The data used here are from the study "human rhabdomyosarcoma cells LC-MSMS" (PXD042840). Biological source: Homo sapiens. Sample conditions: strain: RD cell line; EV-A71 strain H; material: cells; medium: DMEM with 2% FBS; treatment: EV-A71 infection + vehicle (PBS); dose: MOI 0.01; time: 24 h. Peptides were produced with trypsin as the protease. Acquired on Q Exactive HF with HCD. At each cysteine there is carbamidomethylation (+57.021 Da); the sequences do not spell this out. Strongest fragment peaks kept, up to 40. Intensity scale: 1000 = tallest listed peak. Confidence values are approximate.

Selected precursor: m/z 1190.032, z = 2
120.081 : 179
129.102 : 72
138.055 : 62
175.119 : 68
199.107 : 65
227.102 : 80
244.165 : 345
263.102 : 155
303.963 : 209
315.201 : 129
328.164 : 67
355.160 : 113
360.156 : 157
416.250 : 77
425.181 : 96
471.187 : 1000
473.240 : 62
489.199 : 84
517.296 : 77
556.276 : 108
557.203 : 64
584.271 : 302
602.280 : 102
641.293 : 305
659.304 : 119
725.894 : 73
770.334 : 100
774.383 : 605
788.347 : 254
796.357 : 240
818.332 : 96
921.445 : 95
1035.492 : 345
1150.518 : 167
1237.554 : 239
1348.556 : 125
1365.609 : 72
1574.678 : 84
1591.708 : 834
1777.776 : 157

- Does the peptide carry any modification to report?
  Yes. Mods: deamidation on N12.

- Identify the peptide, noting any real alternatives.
  EPFDLGEPEQSN(deam)GGFPCTTAPK (confidence 99%)

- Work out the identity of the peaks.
  b4-H2O (471.19); y15 (1591.71); y7 (774.38); y2 (244.17); y10 (1035.49); b6-H2O (641.29); b5-H2O (584.27); b7 (788.35); y15++ (796.36); y12 (1237.55); imm(F) (120.08); y11 (1150.52); int. PFD (360.16); y17 (1777.78); int. FD (263.10); y3 (315.20); b6 (659.30); int. PEQ (355.16); b5 (602.28); b7-H2O (770.33); y8 (921.45); y15-NH3 (1574.68); b4 (489.20); b2 (227.10); y5 (517.30); y4 (416.25); y13 (1365.61); y1-H2O (129.10); a2 (199.11); int. PFDL (473.24)

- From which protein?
  Endophilin-A2 (SH3GL1, Q99961), residues 261 to 282.

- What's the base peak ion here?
  m/z 471.187 corresponds to b4-H2O, i.e. the first 4 residues (EPFD), charge 1+ after loss of water.

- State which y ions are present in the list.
  y2, y3, y4, y5, y7, y8, y10, y11, y12, y13, y15 and y17.

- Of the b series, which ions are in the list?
  b2, b4, b5, b6 and b7.